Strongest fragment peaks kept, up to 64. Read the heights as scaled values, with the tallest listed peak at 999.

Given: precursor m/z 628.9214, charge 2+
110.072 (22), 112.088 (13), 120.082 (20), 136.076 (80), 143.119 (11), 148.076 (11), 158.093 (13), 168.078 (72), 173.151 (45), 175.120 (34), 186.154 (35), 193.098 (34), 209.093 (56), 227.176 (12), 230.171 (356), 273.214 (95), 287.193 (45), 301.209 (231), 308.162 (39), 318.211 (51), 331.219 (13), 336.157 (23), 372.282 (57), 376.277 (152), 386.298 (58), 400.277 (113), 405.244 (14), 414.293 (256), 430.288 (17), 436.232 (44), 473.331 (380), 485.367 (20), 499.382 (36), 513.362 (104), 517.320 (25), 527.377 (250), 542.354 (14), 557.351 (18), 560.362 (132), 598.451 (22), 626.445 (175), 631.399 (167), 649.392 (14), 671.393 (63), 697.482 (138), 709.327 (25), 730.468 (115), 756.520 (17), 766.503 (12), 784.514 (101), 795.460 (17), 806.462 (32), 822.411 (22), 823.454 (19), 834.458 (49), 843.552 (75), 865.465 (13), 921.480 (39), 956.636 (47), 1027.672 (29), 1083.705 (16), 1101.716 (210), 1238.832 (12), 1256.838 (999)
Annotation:
376.28,y1 +K[+229.1629]
473.33,y2 +P
560.36,y3 +S
631.40,y4 +A
730.47,y5 +V
843.55,y6 +L
956.64,y7 +L
301.21,b1 +[+229.1629]-A
414.29,b2 +L
527.38,b3 +L
626.45,b4 +V
697.48,b5 +A
784.51,b6 +S
542.35,y3-H2O
766.50,b6-H2O
273.21,a1
386.30,a2
499.38,a3
598.45,a4
756.52,a6
1256.84,precursor
227.18,internal-LL
230.17,whole tag
First choice: [+229.1629]-ALLVASPK[+229.1629]
Confidence: almost certain, 99%
Other candidates: -
Modifications: a TMT 6/10/11-plex tag on the N-terminus and a TMT 6/10/11-plex tag on K8
Formula: C53[13C]8H107N11[15N]2O14
Share of listed intensity explained: 71%
Bond coverage: 7 of 7
Organism: Cupriavidus necator
Stretches of unproven order: none

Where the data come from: The sample was prepared from Cupriavidus necator H16. The proteins were cleaved with trypsin. MS/MS acquired on Q Exactive. Multiply charged fragments may be listed at their singly charged m/z, since the data were charge-deconvoluted.